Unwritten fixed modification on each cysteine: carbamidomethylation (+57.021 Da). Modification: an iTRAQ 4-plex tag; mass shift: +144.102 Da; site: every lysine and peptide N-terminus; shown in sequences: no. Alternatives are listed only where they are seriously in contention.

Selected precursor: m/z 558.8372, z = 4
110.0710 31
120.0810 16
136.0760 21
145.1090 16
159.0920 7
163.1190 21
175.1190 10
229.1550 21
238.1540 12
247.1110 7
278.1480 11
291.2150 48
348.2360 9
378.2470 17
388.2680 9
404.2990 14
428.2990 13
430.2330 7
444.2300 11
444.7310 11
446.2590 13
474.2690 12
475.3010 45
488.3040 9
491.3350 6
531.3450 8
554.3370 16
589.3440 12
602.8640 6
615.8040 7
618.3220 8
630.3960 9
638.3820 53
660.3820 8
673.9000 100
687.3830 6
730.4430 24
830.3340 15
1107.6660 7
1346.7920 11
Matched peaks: 145.11 tag ion | 238.15 y3 2+ | 291.22 y1 | 378.25 y2 | 474.27 b3 | 475.30 y3 | 554.34 b9 2+ | 589.34 y4 | 602.86 b10 2+ | 638.38 b11 2+ | 660.38 y5 | 673.90 b12 2+ | 730.44 b13 2+ | 1107.67 b9 | 1346.79 b12
Top hit: SELPIRPVAPAALLANPSK
Est. probability: 0.99
Alternatives: none close
Formula: C96[13C]6H174N26[15N]2O27 | Precursor error: -2.2 ppm | Explained intensity: 56% | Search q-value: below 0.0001 | Residues whose order the peaks leave open: S1-L3, P4-A9

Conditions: The sample is from Mus musculus. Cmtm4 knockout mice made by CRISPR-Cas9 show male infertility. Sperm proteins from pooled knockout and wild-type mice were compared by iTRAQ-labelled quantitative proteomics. Sample details: material: sperm; itraq mix: Cmtm4 knockout and wild type. Proteins were subjected to digestion with trypsin. Instrument = Q Exactive.